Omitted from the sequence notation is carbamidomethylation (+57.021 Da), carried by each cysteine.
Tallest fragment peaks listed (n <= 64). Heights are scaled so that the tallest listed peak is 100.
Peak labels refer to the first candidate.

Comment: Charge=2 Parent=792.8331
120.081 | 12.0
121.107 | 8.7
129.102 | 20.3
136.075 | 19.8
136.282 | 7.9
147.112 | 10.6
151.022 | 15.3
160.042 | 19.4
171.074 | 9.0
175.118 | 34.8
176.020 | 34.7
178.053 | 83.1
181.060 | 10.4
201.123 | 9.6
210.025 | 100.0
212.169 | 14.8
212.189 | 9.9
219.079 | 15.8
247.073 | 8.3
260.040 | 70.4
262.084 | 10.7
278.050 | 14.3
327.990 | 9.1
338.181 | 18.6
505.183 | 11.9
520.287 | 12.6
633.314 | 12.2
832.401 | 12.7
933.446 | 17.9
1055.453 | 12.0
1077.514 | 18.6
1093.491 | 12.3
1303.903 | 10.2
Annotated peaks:
- 175.118: y1 +R
- 633.314: y5
- 832.401: y7 +AQ
- 933.446: y8 +T
- 1093.491: y9 +C
- 247.073: b2 +DM
- 219.079: a2
Peptide matches: {"DMTSGCTAQACNLR": "90%"}
Mods: only the fixed ones; Explained intensity: 17%; Bonds covered: 6 of 13; Order taken from the database: D1-M2, T3-G5, A8-Q9, A10-L13

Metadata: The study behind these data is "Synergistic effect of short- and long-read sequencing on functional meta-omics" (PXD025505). Recorded for this sample: organism: human gut metagenome; material: feces; clinical group: healthy; extract: protein fraction from sequential DNA/RNA/protein extraction, in-gel tryptic digest. Digestion of the proteins employed trypsin. Acquisition instrument: Q Exactive HF.